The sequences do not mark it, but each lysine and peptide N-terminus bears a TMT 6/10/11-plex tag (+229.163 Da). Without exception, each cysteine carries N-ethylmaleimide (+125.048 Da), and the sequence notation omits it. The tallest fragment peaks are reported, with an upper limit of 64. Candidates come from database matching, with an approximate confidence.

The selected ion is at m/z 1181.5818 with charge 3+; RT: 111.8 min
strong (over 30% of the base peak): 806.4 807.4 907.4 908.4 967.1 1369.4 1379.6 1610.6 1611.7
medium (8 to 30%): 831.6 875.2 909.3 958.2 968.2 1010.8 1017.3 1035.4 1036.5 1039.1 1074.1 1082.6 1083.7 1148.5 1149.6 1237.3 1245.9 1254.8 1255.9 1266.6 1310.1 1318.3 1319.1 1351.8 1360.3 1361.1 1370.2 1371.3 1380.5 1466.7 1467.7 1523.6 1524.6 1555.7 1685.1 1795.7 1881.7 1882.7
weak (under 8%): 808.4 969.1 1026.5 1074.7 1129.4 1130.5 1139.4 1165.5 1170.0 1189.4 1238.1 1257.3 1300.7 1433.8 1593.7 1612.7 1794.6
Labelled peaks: 806.4 -> y6+; 907.4 -> y7+; 1035.4 -> y8+; 1148.5 -> y9+; 1433.8 -> y12+; 831.6 -> y14++; 875.2 -> y15++; 967.1 -> y17++; 1010.8 -> y18++; 1039.1 -> y19++; 1082.6 -> y20++; 1139.4 -> y21++; 1266.6 -> b10+; 1379.6 -> b11+; 1466.7 -> b12+; 1523.6 -> b13+; 1610.6 -> b14+; 1794.6 -> b16+; 1881.7 -> b17+; 1254.8 -> b23++; 1319.1 -> b24++; 1369.4 -> b25++; 1685.1 -> b30++; 1017.3 -> y8-H2O+; 1593.7 -> b14-NH3+; 1360.3 -> b25-H2O++; 807.4 -> y6+ iso1; 908.4 -> y7+ iso1; 1036.5 -> y8+ iso1; 1149.6 -> y9+ iso1; 1380.5 -> b11+ iso1; 1467.7 -> b12+ iso1; 1524.6 -> b13+ iso1; 1611.7 -> b14+ iso1; 1795.7 -> b16+ iso1; 1882.7 -> b17+ iso1
Top candidate: IASSSSENNFLSGSPSSPMGDILQTPQFQMR, probability 90%
Modified residues: only the fixed ones
Molecular formula: C148[13C]4H241N40[15N]O52S2
Theoretical neutral mass: 3541.7020 Da
Precursor mass error: +6.1 ppm
Explained intensity: 77%
Source protein: Nuclear mitotic apparatus protein 1 (Numa1, E9Q7G0)
Protein positions: 185-215
Precursor neutral mass: 3541.724 Da

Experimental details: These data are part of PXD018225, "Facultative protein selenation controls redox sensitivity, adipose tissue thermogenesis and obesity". The sample derives from Mus musculus. Digestion was done with trypsin. Acquisition: CID on LTQ Orbitrap Velos. MS2 resolution: low (0.5 m/z tolerance).